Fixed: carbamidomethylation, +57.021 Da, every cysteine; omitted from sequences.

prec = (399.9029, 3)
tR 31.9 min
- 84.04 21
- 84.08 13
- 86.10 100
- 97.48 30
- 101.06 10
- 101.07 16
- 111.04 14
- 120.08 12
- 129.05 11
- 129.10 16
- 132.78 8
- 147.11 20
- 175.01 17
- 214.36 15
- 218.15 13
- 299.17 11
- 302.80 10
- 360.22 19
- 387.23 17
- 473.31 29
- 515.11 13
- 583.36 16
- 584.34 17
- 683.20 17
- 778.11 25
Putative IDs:
#1 LGQAQVQLAAAK | 90%
Modifications: none | Theoretical neutral mass: 1196.6877 Da | Mass error: -0.7 ppm | Matched intensity: 56% | Cleavages seen: 5 of 11 | Observed mass: 1196.687 Da
Peak identities:
84.04,Q-NH3 immonium
84.08,K-NH3 immonium
86.10,L/I immonium
101.07,Q immonium
129.10,y(1)-H2O
147.11,y(1)
218.15,y(2)
299.17,b(3)
360.22,y(4)
473.31,y(5)
584.34,y(6)-NH3

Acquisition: Biological source: Paramecium tetraurelia. Proteins were digested with trypsin. Tandem mass spectra were obtained on timsTOF Pro 2.